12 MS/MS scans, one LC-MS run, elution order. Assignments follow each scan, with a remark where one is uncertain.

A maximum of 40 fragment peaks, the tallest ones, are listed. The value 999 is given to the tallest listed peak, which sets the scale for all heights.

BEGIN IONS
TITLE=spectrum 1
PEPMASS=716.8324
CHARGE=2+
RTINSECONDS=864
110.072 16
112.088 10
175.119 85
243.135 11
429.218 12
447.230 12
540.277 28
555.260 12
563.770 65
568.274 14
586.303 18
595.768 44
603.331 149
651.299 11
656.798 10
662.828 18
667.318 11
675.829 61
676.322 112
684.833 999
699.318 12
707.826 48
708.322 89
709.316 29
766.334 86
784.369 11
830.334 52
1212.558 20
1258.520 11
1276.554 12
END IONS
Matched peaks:
mz,ion
110.072,imm(H)
112.088,imm(R-NH3)
175.119,y1
243.135,b2
429.218,internal-GTNR
540.277,a5
563.770,y10-CH4SO 2+
568.274,b5
586.303,y5-NH3
595.768,y10 2+
603.331,y5
684.833,parent-CH4SO 2+
707.826,parent-H2O 2+
708.322,parent-NH3 2+
766.334,b7-CH4SO
830.334,b7
Proposed peptides:
  IETSHM[+15.9949]DGTNRR, 0.90

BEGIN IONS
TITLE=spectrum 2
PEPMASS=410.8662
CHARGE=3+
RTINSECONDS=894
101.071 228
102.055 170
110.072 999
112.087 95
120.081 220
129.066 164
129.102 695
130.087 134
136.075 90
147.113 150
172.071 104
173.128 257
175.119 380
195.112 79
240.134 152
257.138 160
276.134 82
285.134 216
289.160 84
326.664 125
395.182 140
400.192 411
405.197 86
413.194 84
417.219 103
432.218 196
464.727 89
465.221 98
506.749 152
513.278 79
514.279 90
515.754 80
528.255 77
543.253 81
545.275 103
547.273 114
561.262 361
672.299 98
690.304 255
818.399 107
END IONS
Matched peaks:
mz,ion
101.071,imm(Q)
102.055,imm(E)
110.072,imm(H)
112.087,imm(R-NH3)
120.081,imm(F)
175.119,y1
257.138,a2
276.134,internal-FQ
285.134,b2
326.664,b5-H2O 2+
395.182,b3-H2O
400.192,b6 2+
405.197,parent-NH3 3+
413.194,b3
432.218,y3
464.727,y7-H2O 2+
465.221,y7-NH3 2+
543.253,y4-H2O
547.273,y8 2+
561.262,y4
672.299,y5-H2O
690.304,y5
818.399,y6
Proposed peptides:
  HFQKEEQER, 0.99

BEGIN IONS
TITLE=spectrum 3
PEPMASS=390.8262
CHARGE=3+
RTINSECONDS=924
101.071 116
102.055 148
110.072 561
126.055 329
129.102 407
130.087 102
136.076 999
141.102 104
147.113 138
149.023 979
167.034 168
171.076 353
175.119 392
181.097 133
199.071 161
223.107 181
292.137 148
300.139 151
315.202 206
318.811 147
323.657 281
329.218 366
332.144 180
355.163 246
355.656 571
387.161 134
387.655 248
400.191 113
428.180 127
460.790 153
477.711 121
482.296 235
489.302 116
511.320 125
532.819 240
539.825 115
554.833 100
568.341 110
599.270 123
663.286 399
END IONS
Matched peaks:
mz,ion
101.071,imm(Q)
102.055,a1
110.072,imm(H)
136.076,imm(Y)
175.119,y1
199.071,b2-H2O
300.139,y5-CH4SO 2+
332.144,y5 2+
387.655,y6-NH3 2+
599.270,y5-CH4SO
Proposed peptides:
  ESYQM[+15.9949]GHM[+15.9949]R, 0.80
  something else, 0.20

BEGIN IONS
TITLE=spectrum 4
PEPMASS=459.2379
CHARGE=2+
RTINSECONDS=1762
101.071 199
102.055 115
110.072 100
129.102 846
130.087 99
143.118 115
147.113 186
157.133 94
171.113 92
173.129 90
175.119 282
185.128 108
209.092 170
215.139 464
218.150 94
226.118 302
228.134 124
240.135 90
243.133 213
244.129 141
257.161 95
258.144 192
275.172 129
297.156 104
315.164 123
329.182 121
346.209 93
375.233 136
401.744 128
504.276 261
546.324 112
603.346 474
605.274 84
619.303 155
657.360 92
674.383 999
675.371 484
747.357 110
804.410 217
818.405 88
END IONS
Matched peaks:
mz,ion
101.071,imm(Q)
102.055,imm(E)
143.118,a2
171.113,b2
175.119,y1
619.303,y5
747.357,y6
818.405,y7
Proposed peptides:
  VAQSELDR, 0.85
  KDGSPSQAK, 0.05
More than one peptide fits the precursor and some of the fragments.

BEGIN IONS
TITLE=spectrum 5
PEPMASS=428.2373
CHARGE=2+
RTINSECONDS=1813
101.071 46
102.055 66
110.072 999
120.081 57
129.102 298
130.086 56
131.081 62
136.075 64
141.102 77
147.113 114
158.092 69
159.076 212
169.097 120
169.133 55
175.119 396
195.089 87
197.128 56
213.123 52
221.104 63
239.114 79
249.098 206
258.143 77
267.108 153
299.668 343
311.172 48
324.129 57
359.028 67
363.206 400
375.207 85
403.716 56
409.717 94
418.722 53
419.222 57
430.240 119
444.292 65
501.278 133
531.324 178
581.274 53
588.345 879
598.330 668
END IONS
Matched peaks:
mz,ion
131.081,a2
158.092,y1-NH3
159.076,b2
175.119,y1
258.143,b3
299.668,y6 2+
430.240,y4
501.278,y5
598.330,y6
Proposed peptides:
  SAVPASPAR, 0.99

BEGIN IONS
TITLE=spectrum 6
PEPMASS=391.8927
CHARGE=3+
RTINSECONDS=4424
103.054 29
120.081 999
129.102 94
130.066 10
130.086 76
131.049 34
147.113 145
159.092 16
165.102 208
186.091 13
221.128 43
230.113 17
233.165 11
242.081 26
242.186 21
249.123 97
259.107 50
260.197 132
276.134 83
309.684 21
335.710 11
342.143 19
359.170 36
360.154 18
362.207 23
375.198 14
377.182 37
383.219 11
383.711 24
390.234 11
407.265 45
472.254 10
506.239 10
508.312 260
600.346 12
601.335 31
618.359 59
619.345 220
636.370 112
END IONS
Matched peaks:
mz,ion
120.081,b2-H2O 2+
129.102,y1-H2O
130.086,y1-NH3
147.113,y1
159.092,imm(W)
233.165,b4-H2O 2+
383.711,b6-H2O 2+
390.234,y4
Proposed peptides:
  KQILDWAATK, 0.60
  RRSASQDLIK, 0.05
  something else, 0.35
More than one peptide fits the precursor and some of the fragments.

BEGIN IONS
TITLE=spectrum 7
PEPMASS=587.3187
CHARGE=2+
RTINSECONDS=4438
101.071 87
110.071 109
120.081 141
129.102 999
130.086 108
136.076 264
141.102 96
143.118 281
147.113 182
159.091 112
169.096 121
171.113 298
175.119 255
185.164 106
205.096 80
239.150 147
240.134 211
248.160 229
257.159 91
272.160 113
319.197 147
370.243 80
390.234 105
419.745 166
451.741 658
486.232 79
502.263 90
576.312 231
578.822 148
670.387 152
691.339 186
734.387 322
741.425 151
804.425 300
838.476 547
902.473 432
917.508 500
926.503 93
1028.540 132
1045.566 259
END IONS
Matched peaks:
mz,ion
143.118,a2
171.113,b2
175.119,y1
272.160,b3
419.745,y8-CH4SO 2+
451.741,y8 2+
502.263,y9 2+
670.387,y6-CH4SO
734.387,y6
741.425,y7-CH4SO
838.476,y8-CH4SO
902.473,y8
Proposed peptides:
  GLTPAGM[+15.9949]LIER, 0.90

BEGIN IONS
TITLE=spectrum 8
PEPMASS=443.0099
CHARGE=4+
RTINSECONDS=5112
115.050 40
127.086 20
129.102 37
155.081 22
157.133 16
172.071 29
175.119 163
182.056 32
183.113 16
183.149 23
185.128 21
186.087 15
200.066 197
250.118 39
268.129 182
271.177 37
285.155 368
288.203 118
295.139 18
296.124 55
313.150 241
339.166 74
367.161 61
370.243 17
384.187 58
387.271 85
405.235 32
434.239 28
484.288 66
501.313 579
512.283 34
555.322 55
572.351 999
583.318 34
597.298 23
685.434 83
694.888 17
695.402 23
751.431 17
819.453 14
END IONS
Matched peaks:
mz,ion
129.102,y1-H2O
694.888,y12 2+
751.431,y13 2+
819.453,y7
Proposed peptides:
  LGPIDVNKLESTNLKK, 0.60
  something else, 0.40

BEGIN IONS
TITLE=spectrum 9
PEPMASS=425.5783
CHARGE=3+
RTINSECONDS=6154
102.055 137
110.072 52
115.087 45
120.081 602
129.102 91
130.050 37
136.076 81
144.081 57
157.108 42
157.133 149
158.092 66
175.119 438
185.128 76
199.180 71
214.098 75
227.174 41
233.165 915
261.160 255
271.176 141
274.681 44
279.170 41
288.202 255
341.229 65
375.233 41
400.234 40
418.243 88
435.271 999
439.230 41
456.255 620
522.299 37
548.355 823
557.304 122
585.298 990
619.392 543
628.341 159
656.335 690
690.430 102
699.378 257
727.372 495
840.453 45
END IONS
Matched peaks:
mz,ion
102.055,imm(E)
120.081,imm(F)
157.108,y1-H2O
157.133,internal-LA-CO
158.092,y1-NH3
175.119,y1
185.128,internal-LA
233.165,internal-LF-CO
261.160,internal-LF
271.176,y2-NH3
274.681,y4 2+
288.202,y2
341.229,b3
418.243,y3-NH3
435.271,y3
439.230,b4-NH3
456.255,b4
548.355,y4
557.304,a5
585.298,b5
619.392,y5
628.341,a6
656.335,b6
690.430,y6
699.378,a7
727.372,b7
840.453,b8
Proposed peptides:
  RLADEAALFLR, 0.99

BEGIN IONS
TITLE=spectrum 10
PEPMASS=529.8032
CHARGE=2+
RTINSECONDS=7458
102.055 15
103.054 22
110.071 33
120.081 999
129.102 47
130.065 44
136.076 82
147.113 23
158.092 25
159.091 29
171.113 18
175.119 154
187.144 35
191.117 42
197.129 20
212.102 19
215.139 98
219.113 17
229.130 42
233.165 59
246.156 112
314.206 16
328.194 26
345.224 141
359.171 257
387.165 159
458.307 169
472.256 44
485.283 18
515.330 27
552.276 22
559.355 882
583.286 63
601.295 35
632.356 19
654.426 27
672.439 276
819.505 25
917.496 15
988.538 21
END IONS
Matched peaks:
mz,ion
120.081,imm(F)
158.092,y1-NH3
171.113,internal-VA
175.119,y1
187.144,internal-IT-CO
191.117,internal-AF-CO
197.129,internal-IT-H2O
212.102,a3
215.139,internal-IT
219.113,internal-AF
229.130,y2-NH3
246.156,y2
314.206,internal-TLV
328.194,y3-NH3
345.224,y3
359.171,a4
387.165,b4
458.307,y4
559.355,y5
583.286,b6-H2O
601.295,b6
654.426,y6-H2O
672.439,y6
819.505,y7
Proposed peptides:
  [-17.0265]-QGAFITLVAR, 0.99

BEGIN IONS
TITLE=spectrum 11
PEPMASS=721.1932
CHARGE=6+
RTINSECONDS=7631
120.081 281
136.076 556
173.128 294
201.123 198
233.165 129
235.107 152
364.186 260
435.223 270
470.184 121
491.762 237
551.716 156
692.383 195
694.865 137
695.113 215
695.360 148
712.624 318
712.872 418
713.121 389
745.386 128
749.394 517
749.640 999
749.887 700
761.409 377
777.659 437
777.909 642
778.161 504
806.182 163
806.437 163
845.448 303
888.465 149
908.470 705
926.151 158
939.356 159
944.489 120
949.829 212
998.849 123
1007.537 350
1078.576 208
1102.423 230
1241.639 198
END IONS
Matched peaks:
mz,ion
120.081,imm(F)
136.076,imm(Y)
435.223,y7 2+
470.184,b8 2+
491.762,y8 2+
551.716,b9 2+
692.383,y17 3+
845.448,y21 3+
926.151,y23 3+
939.356,b8
949.829,y24 3+
998.849,y25 3+
1102.423,b9
Proposed peptides:
  DPNDHTVC[+57.0215]YLLFANQSEKDILLRPELEELRNEHSAR, 0.90
Further peaks fit a co-eluting peptide: SIYAVFGSEIDLK (2+), giving b2 201.123, b3 364.186, y8 908.470, y9 1007.537, y10 1078.576, y11 1241.639

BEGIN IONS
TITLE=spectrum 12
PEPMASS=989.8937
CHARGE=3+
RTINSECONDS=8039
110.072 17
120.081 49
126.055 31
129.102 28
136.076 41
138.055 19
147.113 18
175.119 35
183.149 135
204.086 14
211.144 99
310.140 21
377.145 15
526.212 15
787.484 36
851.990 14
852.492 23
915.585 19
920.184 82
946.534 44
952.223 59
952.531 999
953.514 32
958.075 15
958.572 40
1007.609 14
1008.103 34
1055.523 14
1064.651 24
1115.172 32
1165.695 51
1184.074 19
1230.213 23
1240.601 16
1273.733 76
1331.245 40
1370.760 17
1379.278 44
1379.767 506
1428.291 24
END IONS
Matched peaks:
mz,ion
120.081,imm(F)
175.119,y1
183.149,a2
211.144,b2
787.484,y7
851.990,y15 2+
852.492,y15 2+ 13C
915.585,y8
953.514,b18-H2O 2+
958.075,y17 2+
1007.609,y18 2+
1370.760,y25-NH3 2+
1379.278,y25 2+
Proposed peptides:
  IPPDSETTLVLVGRANFLEKPVLGFVR, 0.90

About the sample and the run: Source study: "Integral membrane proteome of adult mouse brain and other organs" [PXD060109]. Sample from Mus musculus. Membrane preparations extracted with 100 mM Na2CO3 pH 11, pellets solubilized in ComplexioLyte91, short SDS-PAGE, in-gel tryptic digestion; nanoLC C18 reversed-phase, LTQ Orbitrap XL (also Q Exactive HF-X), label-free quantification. Sample conditions: genotype: wild type; material: lung; extract: integral membrane fraction (carbonate-extracted); time: adult. Protein cleavage by trypsin.